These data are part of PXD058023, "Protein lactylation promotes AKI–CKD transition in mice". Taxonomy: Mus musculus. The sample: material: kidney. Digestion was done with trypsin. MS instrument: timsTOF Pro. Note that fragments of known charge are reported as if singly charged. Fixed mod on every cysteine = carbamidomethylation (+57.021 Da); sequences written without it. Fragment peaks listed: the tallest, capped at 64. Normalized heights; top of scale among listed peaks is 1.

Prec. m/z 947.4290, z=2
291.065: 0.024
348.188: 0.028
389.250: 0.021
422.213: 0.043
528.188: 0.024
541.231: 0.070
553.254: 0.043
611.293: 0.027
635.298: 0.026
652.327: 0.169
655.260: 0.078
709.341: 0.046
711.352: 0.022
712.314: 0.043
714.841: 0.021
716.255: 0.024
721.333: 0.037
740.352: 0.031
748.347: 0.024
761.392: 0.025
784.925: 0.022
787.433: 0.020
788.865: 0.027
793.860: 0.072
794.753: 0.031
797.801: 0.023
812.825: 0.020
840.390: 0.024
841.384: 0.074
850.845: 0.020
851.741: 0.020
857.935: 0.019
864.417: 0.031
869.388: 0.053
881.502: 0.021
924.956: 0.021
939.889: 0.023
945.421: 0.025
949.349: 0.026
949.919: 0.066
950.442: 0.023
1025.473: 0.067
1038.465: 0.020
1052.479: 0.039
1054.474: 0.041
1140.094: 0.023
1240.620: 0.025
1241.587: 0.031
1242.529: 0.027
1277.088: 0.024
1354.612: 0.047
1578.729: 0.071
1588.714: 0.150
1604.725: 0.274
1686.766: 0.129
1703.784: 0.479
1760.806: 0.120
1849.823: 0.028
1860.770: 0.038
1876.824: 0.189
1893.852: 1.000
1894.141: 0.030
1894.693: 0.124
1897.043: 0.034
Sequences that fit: {"HQGVMVGMGQK[hydroxyisobutyryl]DSYVGD": "90%"}
Mods: hydroxyisobutyrylation on K11
Calculated monoisotopic mass: 1892.8397 Da
Error: +2.0 ppm
Matched intensity: 63%
Bond coverage: 12 of 16
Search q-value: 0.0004
Neutral mass: 1892.843 Da
Residues the ladder does not order: H1-V4, G9-Q10
Peak labels: 422.213: b4 | 553.254: b5 | 611.293: b11-H2O++ | 635.298: b6-NH3 | 652.327: b6 | 655.260: y6 | 709.341: b7 | 712.314: b13-H2O++ | 721.333: b13++ | 793.860: b14-H2O++ | 840.390: b8 | 869.388: y7 | 1025.473: b10 | 1054.474: y9 | 1242.529: y11 | 1354.612: b12 | 1604.725: b14 | 1686.766: b15-NH3 | 1703.784: b15 | 1760.806: b16 | 1893.852: precursor